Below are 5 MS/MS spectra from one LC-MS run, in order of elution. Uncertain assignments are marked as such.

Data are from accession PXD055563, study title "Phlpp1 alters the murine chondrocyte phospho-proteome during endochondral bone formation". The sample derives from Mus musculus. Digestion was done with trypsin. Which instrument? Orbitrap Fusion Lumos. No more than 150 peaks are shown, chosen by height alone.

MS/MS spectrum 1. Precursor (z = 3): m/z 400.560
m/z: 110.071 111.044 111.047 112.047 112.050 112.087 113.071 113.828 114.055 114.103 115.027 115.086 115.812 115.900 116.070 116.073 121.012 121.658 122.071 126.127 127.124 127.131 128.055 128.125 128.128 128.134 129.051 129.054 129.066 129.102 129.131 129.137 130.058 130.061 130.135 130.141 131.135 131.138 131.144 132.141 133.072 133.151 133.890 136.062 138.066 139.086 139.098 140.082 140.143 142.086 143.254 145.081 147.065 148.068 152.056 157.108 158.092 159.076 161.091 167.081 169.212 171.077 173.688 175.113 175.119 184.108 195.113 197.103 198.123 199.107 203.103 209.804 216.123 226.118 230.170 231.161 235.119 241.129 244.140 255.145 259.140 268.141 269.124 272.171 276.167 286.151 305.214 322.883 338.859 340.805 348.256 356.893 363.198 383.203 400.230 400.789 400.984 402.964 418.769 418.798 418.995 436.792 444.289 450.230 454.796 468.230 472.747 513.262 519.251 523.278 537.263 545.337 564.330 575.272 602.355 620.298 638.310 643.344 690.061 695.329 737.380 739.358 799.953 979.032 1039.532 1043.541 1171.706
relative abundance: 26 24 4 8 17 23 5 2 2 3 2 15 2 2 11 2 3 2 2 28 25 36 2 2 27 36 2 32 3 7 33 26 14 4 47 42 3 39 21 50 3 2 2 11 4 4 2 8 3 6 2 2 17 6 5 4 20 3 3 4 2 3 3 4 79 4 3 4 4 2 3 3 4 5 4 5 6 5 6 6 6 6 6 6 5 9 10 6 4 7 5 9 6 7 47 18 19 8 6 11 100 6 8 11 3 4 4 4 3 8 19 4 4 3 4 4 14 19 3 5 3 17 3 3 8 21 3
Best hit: [TMTpro]-RTTSSSTR
Certainty: 99%
Also possible: -
Modified residues: a TMTpro tag on the N-terminus; Elemental formula: C41[13C]7H87N15[15N]2O18; Bonds covered: 7 of 7; Observed mass: 1198.658 Da; Residues the ladder does not order: none
Explained peaks:
imm. R-NH3	112.087
reporter ion	126.127
reporter ion	127.124
reporter ion	127.131
reporter ion	128.125
reporter ion	128.128
reporter ion	128.134
reporter ion	129.131
reporter ion	129.137
reporter ion	130.135
reporter ion	130.141
reporter ion	131.135
reporter ion	131.138
reporter ion	131.144
reporter ion	132.141
reporter ion	133.151
y1-H2O	157.108
y1-NH3	158.092
y1	175.119
b1²⁺	231.161
y2-NH3	259.140
y2	276.167
tag ion	305.214
y3	363.198
y4	450.230
y5-H2O	519.251
y5	537.263
b2-NH3	545.337
y6-H2O	620.298
y6	638.310
y7	739.358

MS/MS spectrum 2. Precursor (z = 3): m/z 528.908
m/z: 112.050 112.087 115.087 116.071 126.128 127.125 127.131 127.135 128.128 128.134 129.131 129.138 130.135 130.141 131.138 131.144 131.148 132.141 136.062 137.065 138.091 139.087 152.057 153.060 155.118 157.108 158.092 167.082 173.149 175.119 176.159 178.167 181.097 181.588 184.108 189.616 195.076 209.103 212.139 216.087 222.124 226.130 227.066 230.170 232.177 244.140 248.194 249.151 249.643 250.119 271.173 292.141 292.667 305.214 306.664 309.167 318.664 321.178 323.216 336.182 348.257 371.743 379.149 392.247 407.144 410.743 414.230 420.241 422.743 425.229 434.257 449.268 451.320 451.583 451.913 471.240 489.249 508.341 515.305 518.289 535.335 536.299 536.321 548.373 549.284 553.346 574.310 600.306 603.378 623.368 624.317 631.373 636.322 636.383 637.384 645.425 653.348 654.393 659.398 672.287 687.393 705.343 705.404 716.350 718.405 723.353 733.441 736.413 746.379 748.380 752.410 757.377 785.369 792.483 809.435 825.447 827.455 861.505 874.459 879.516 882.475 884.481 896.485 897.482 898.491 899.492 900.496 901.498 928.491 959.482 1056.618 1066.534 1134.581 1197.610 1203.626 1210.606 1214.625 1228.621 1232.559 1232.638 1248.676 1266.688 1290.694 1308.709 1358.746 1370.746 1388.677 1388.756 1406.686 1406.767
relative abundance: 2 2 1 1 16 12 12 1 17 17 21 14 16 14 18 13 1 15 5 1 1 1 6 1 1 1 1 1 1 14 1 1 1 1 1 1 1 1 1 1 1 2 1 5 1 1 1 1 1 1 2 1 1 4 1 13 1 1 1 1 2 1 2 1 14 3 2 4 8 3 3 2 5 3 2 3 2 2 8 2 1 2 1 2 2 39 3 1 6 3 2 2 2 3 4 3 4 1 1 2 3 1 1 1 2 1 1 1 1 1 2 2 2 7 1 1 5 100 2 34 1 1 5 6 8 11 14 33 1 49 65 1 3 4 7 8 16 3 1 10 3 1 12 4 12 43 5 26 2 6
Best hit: [TMTpro]-SGSIS[Phospho]SS[Phospho]PSRR
Certainty: 40%
Also possible: [TMTpro]-SGSISS[Phospho]S[Phospho]PSRR (confidence 25%); [TMTpro]-SGSIS[Phospho]S[Phospho]SPSRR (confidence 15%)
Observed mass: 1583.702 Da
Explained peaks for the first candidate:
imm. R-NH3	112.087
reporter ion	126.128
reporter ion	127.125
reporter ion	127.131
reporter ion	127.135
reporter ion	128.128
reporter ion	128.134
reporter ion	129.131
reporter ion	129.138
reporter ion	130.135
reporter ion	130.141
reporter ion	131.138
reporter ion	131.144
reporter ion	131.148
reporter ion	132.141
y1-H2O	157.108
y1-NH3	158.092
y1	175.119
y4-H2O²⁺	249.151
y4-NH3²⁺	249.643
y5-H3PO4²⁺	292.667
tag ion	305.214
y6-H3PO4²⁺	336.182
b1	392.247
b2	449.268
y4	515.305
b3-H2O	518.289
b3	536.299
b4-H2O	631.373
b5-H3PO4	718.405

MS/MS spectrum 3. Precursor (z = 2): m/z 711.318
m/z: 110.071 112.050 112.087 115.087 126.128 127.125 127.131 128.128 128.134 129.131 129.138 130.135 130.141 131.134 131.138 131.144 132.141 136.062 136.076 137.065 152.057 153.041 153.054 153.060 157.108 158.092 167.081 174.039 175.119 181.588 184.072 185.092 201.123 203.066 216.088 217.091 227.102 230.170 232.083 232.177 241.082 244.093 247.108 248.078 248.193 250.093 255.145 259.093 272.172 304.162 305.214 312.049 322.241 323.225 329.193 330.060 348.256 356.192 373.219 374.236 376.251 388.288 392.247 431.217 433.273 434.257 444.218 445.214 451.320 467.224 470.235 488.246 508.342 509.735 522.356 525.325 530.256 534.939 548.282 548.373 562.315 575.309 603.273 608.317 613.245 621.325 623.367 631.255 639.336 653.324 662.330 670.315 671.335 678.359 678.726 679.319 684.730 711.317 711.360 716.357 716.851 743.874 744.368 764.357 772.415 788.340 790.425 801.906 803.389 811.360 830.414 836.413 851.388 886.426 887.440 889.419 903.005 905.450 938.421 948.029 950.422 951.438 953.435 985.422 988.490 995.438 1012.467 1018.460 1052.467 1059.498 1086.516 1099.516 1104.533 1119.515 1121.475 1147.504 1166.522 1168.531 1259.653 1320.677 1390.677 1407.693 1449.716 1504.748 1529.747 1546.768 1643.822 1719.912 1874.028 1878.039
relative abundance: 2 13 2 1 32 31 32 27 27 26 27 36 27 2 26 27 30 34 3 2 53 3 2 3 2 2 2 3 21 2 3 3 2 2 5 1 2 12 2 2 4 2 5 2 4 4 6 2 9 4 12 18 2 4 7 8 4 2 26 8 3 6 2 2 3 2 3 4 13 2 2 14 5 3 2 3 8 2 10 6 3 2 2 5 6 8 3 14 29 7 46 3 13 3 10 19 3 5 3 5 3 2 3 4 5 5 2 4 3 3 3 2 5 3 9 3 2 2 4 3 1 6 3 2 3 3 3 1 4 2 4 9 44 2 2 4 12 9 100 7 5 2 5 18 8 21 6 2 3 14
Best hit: [TMTpro]-S[Phospho]M[Oxidation]SIDDTPR
Certainty: 98%
Also possible: -
Modified residues: a TMTpro tag on the N-terminus, phosphorylation on S1 and oxidation on M2; Elemental formula: C48[13C]7H94N13[15N]2O24PS; Bonds covered: 8 of 8; Observed mass: 1420.621 Da; Residues the ladder does not order: none
Explained peaks:
imm. R-NH3	112.087
reporter ion	126.128
reporter ion	127.125
reporter ion	127.131
reporter ion	128.128
reporter ion	128.134
reporter ion	129.131
reporter ion	129.138
reporter ion	130.135
reporter ion	130.141
reporter ion	131.134
reporter ion	131.138
reporter ion	131.144
reporter ion	132.141
y1-H2O	157.108
y1-NH3	158.092
y1	175.119
y2-NH3	255.145
y2	272.172
tag ion	305.214
y3-NH3	356.192
y3	373.219
a1	444.218
y4-H2O	470.235
y4	488.246
y5	603.273
prec-H3PO4²⁺	662.330
prec-CH4SO²⁺	679.319
prec²⁺	711.317
y6	716.357
y7	803.389
b5-H3PO4	836.413
y8-CH4SO	886.426
y8	950.422
b6-H3PO4	951.438
b6-CH4SO	985.422

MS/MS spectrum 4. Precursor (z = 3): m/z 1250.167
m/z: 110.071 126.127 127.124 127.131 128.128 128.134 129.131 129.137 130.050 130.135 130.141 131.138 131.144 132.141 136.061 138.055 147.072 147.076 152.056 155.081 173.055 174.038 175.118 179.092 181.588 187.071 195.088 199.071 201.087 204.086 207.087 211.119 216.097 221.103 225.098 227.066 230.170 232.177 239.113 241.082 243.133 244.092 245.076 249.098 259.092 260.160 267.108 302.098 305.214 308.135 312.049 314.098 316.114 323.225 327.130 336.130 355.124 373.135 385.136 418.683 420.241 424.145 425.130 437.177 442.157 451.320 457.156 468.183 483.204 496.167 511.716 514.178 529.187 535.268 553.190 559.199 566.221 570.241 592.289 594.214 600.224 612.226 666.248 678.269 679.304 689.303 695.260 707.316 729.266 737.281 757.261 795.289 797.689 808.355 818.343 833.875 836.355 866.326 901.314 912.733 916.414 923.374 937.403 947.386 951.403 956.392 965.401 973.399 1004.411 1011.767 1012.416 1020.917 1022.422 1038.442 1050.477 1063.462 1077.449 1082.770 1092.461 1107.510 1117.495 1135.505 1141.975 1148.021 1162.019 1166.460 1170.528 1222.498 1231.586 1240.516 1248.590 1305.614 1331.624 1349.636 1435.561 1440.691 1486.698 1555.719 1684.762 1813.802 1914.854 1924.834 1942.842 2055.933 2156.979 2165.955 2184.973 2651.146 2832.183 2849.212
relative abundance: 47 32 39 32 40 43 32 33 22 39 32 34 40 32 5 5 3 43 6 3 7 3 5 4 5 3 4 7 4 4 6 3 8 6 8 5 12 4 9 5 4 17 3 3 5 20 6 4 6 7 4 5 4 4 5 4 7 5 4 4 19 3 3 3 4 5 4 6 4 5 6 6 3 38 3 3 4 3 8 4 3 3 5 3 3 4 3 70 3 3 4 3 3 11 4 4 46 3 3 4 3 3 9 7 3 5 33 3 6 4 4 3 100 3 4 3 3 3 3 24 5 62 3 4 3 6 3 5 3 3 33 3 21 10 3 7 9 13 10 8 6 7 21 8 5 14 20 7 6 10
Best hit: [TMTpro]-DDGDEEGLLTHS[Phospho]EEELEHS[Phospho]QDTDAEDGALQ
Certainty: 65%
Also possible: [TMTpro]-DDGDEEGLLTHS[Phospho]EEELEHSQDT[Phospho]DAEDGALQ (confidence 30%)
Observed mass: 3747.479 Da
Explained peaks for the first candidate:
imm. H	110.071
reporter ion	126.127
reporter ion	127.124
reporter ion	127.131
reporter ion	128.128
reporter ion	128.134
reporter ion	129.131
reporter ion	129.137
reporter ion	130.135
reporter ion	130.141
reporter ion	131.138
reporter ion	131.144
reporter ion	132.141
y1	147.076
internal-DG	173.055
internal-EG	187.071
internal-AE	201.087
internal-TH-CO	211.119
internal-QD-CO	216.097
internal-TH-H2O	221.103
internal-DE-H2O	227.066
internal-TH	239.113
internal-EE-H2O	241.082
y2-NH3	243.133
internal-QD	244.092
internal-DE	245.076
internal-EH-H2O	249.098
internal-EE	259.092
y2	260.160
internal-EH	267.108
internal-GDE	302.098
tag ion	305.214
internal-EEG	316.114
internal-AEDG	373.135
b1	420.241
b2	535.268
b3	592.289
b4-H2O	689.303
b4	707.316
b5	836.355
a6	937.403
b6-H2O	947.386
b14²⁺	956.392
b6	965.401
b7-H2O	1004.411
b15²⁺	1020.917
b7	1022.422
b16²⁺	1077.449
a8	1107.510
b8-H2O	1117.495
b8	1135.505
b17²⁺	1141.975
b10-H2O	1331.624
b10	1349.636
b11	1486.698
b12-H3PO4	1555.719
b13-H3PO4	1684.762
b14-H3PO4	1813.802
b15-H3PO4	1942.842
b16-H3PO4	2055.933
b17-H3PO4	2184.973

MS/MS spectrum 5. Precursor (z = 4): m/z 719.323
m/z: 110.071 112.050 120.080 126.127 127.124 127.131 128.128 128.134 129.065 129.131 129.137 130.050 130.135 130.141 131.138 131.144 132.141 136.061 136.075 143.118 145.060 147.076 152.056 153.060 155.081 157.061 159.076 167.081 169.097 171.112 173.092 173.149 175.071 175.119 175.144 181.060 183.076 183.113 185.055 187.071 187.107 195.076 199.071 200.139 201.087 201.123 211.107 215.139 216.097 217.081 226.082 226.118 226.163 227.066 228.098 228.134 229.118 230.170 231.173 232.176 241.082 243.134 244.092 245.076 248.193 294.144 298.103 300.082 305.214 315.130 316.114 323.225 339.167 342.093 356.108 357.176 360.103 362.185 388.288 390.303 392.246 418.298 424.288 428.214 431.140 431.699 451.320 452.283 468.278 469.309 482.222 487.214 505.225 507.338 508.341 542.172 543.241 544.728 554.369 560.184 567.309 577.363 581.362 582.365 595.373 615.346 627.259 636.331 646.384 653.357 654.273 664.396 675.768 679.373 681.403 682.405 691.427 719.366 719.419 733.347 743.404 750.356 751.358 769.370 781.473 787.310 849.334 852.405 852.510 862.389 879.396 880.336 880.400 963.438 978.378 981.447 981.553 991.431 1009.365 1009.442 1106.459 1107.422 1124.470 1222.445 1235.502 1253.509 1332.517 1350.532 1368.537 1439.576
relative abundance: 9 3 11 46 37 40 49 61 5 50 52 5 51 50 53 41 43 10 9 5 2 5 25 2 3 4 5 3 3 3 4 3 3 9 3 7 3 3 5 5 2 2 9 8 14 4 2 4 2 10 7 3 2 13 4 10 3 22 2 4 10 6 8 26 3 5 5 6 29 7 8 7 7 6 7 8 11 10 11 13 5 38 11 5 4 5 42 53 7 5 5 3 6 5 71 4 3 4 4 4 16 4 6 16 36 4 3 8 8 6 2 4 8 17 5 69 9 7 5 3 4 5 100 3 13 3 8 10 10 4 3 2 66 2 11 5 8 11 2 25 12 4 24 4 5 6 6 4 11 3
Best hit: [TMTpro]-FDS[Phospho]DEEDEDAENLEAVSSGK[TMTpro]
Certainty: 99%
Also possible: -
Modified residues: a TMTpro tag on the N-terminus, phosphorylation on S3 and a TMTpro tag on K20; Elemental formula: C104[13C]14H183N24[15N]4O52P; Bonds covered: 13 of 19; Observed mass: 2873.263 Da; Residues the ladder does not order: S3-D4, E8-L13
Explained peaks:
imm. F	120.080
reporter ion	126.127
reporter ion	127.124
reporter ion	127.131
reporter ion	128.128
reporter ion	128.134
reporter ion	129.131
reporter ion	129.137
reporter ion	130.135
reporter ion	130.141
reporter ion	131.138
reporter ion	131.144
reporter ion	132.141
internal-AV-CO	143.118
internal-SG	145.060
internal-SS-CO	147.076
internal-SS-H2O	157.061
internal-DA-CO	159.076
internal-VS-H2O	169.097
internal-AV	171.112
internal-AE-CO	173.092
internal-SS	175.071
internal-AE-H2O	183.076
internal-DA	187.071
internal-VS	187.107
internal-NL-CO	200.139
internal-AE	201.087
internal-LE-CO	215.139
internal-EN-CO	216.097
internal-DE-CO	217.081
internal-EN-H2O	226.082
y1²⁺	226.163
internal-DE-H2O	227.066
internal-NL	228.134
internal-LE	243.134
internal-EN	244.092
internal-DE	245.076
internal-EDA-H2O	298.103
tag ion	305.214
internal-AEN	315.130
internal-EDA	316.114
internal-ENL-H2O	339.167
internal-DED-H2O	342.093
internal-ENL	357.176
internal-DED	360.103
a1	424.288
internal-AENL	428.214
internal-DEDA	431.140
y1	451.320
b1	452.283
y2	508.341
b2	567.309
y3-H2O	577.363
y3	595.373
b3-H3PO4	636.331
y4-H2O	664.396
y4	682.405
b4-H3PO4	751.358
y5	781.473
b4	849.334
y6	852.510
b5-H3PO4	880.400
b5	978.378
y7	981.553
b6-H3PO4	1009.442
b6	1107.422
b7-H3PO4	1124.470
b7	1222.445
b8-H3PO4	1253.509
b9-H3PO4	1368.537
b10-H3PO4	1439.576